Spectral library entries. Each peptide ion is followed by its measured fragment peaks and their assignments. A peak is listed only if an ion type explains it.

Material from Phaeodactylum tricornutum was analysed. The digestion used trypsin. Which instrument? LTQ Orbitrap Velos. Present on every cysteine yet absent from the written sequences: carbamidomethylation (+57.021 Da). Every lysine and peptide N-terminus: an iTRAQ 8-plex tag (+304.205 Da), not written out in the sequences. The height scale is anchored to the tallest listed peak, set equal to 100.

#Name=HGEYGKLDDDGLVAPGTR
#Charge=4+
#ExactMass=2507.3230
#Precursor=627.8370
# Mass,Intensity,assignment
110.071,11,imm. H
136.076,13,imm. Y
215.624,45,y4 2+
221.637,12,b1 2+
314.669,22,b3 2+
427.576,29,b6 3+
430.241,90,y4
442.265,11,b1
465.270,12,b7 3+
501.278,89,y5
503.613,21,b8 3+
541.956,14,b9 3+
580.298,21,b10 3+
599.305,100,b11 3+
600.346,73,y6
636.999,41,b12 3+
770.451,17,y8
869.942,13,b10 2+
898.454,71,b11 2+
940.997,25,y15 2+
954.995,66,b12 2+
1004.536,12,b13 2+
Estimated confidence: 99%

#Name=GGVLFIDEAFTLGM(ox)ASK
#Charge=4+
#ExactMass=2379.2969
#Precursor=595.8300
# Mass,Intensity,assignment
229.118,9,internal-ID
245.076,11,internal-DE
316.114,16,internal-DEA
358.161,7,internal-IDE
376.185,9,internal-FID
378.712,7,y4 2+
407.224,8,y5 2+
419.256,9,b2
451.315,39,y1
463.765,10,y6 2+
490.326,8,a3
514.291,9,y7 2+
518.321,60,b3
538.347,45,y2
587.822,16,y8 2+
609.383,35,y3
631.405,100,b4
749.442,9,y5-CH4SO
756.424,11,y4
778.472,74,b5
813.442,49,y5
891.554,12,b6
926.525,14,y6
1006.587,10,b7
1027.574,14,y7
Estimated confidence: 99%

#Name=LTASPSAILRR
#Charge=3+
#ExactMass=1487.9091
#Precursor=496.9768
# Mass,Intensity,assignment
175.119,100,y1
305.210,27,whole tag
398.245,27,y7-NH3 2+
406.758,58,y7 2+
418.293,72,b1
450.275,35,y8 2+
490.973,24,p-H2O 3+
501.327,20,b2-H2O
519.343,33,b2
536.317,51,y10 2+
590.377,47,b3
611.406,15,y5-NH3
677.411,36,b4
698.431,24,y6-NH3
795.483,41,y7-NH3
812.512,37,y7
Estimated confidence: 99%

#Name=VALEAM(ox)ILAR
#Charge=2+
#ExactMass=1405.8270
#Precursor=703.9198
# Mass,Intensity,assignment
175.119,73,y1
246.156,12,y2
305.210,26,whole tag
314.171,10,internal-ALE
342.213,12,y3-NH3
376.283,16,a1
404.278,74,b1
472.324,13,y4
475.316,31,b2
555.363,11,y5-CH4SO
588.403,13,b3
626.399,37,y6-CH4SO
671.922,26,p-CH4SO 2+
717.443,20,b4
755.440,24,y7-CH4SO
788.481,18,b5
868.524,27,y8-CH4SO
871.514,17,b6-CH4SO
939.563,100,y9-CH4SO
Estimated confidence: 99%

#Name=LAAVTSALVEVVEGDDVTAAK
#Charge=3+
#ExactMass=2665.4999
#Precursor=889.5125
# Mass,Intensity,assignment
201.123,13,internal-VT
229.118,44,internal-VE
328.187,10,internal-VEV
342.203,11,internal-LVE
418.294,19,b1
451.314,70,y1
489.330,10,b2
522.352,54,y2
560.368,14,b3
593.389,46,y3
659.436,32,b4
694.436,93,y4
760.479,14,b5
793.507,21,y5
847.523,12,b6
900.545,20,b7-H2O
908.532,22,y6
918.551,82,b7
1023.559,19,y7
1031.637,100,b8
1080.581,70,y8
1130.708,39,b9
1209.627,36,y9
1259.746,51,b10
1308.690,30,y10
1358.812,22,b11
Estimated confidence: 99%

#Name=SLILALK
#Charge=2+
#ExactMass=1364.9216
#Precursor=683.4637
# Mass,Intensity,assignment
305.210,26,whole tag
392.242,90,b1
451.315,61,y1
477.331,32,a2
487.315,30,b2-H2O
505.326,100,b2
564.399,28,y2
590.415,24,a3
618.410,99,b3
635.435,30,y3
731.494,47,b4
748.520,25,y4
802.531,46,b5
861.601,10,y5
Estimated confidence: 95%